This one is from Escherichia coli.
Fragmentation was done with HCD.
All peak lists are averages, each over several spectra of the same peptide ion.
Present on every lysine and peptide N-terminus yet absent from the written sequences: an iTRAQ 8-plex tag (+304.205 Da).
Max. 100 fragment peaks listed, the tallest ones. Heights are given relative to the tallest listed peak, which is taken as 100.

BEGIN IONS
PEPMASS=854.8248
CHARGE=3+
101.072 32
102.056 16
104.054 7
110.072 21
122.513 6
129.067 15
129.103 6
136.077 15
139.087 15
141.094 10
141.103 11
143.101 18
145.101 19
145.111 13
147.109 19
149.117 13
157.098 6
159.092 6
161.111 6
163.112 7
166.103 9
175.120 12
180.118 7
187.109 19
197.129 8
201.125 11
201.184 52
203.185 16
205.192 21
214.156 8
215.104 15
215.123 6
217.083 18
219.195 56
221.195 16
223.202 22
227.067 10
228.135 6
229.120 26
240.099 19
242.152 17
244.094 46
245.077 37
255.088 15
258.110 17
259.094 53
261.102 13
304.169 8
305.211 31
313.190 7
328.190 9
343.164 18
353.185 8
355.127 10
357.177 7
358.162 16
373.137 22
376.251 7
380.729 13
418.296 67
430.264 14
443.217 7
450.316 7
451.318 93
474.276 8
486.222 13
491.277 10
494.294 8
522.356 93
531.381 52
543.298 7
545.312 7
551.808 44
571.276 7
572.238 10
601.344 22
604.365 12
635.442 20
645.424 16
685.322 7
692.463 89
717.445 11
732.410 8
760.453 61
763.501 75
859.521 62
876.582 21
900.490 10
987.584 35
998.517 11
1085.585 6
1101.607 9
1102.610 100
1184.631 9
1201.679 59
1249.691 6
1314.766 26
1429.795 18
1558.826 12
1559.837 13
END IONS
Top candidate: LINDVQDVLDEQLAGLAK
Posterior probability: 0.99
Formula: C99[13C]14H192N28[15N]2O36 | Share of listed intensity explained: 64% | Source protein: PEP-dependent dihydroxyacetone kinase, dihydroxyacetone-binding subunit DhaK (dhaK, P76015) | Residues: 4-21 | Species: Escherichia coli | Order not fixed by the main ion series: none
Fragment matches:
  101.072 immonium Q
  102.056 immonium E
  129.067 internal AG
  187.109 internal DV-CO
  201.125 internal LD-CO
  214.156 internal QL-CO
  215.104 internal DV
  217.083 internal DE-CO
  227.067 internal DE-H2O
  228.135 internal IN
  229.120 internal LD
  240.099 internal EQ-H2O
  242.152 internal QL
  244.094 internal QD
  245.077 internal DE
  258.110 internal EQ
  305.211 tag ion
  313.190 internal QLA
  328.190 internal DVL
  343.164 internal IND
  355.127 internal DEQ-H2O
  358.162 internal LDE
  373.137 internal DEQ
  418.296 b(1)
  443.217 internal DVLD
  451.318 y(1)
  486.222 internal LDEQ
  522.356 y(2)
  531.381 b(2)
  635.442 y(3)
  645.424 b(3)
  692.463 y(4)
  760.453 b(4)
  763.501 y(5)
  859.521 b(5)
  876.582 y(6)
  987.584 b(6)
  1085.585 b(7)-NH3
  1102.610 b(7)
  1201.679 b(8)
  1314.766 b(9)
  1429.795 b(10)
  1558.826 b(11)
  1559.837 b(11)+i